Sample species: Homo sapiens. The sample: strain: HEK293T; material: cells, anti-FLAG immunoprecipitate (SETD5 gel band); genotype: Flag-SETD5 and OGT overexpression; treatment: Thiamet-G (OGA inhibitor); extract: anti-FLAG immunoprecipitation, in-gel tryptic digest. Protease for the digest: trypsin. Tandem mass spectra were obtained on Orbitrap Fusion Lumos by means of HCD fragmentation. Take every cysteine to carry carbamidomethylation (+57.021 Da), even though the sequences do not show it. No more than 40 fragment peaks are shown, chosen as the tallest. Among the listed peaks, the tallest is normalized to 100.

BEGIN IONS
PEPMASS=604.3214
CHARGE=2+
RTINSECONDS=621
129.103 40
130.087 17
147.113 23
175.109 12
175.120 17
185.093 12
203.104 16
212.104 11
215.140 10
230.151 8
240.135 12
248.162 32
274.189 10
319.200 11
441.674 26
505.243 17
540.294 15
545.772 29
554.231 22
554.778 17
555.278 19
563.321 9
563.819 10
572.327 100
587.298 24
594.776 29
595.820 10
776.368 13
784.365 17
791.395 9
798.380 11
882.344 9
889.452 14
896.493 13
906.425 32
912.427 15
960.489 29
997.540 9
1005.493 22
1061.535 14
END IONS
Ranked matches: {"RLEM[+15.9949]ETLATK": "highly likely"}
PTMs: oxidation on M4 | Theoretical neutral mass: 1206.6278 Da | Precursor mass error: +0.4 ppm | Backbone bonds with an ion: 4 of 9 | Protein match: Kinesin-like protein KIF14 (KIF14, Q15058) | Taxon: Homo sapiens | Precursor neutral mass: 1206.628 Da | Stretches of unproven order: R1-T6
Fragment assignments: y1-H2O = 129.103 | y1-NH3 = 130.087 | y1 = 147.113 | y2-H2O = 230.151 | y2 = 248.162 | y3 = 319.200 | prec-CH4SO++ = 572.327 | b6 = 776.368 | y7-H2O = 791.395 | b7 = 889.452 | b8-CH4SO = 896.493 | b8 = 960.489 | b9-CH4SO = 997.540 | b9 = 1061.535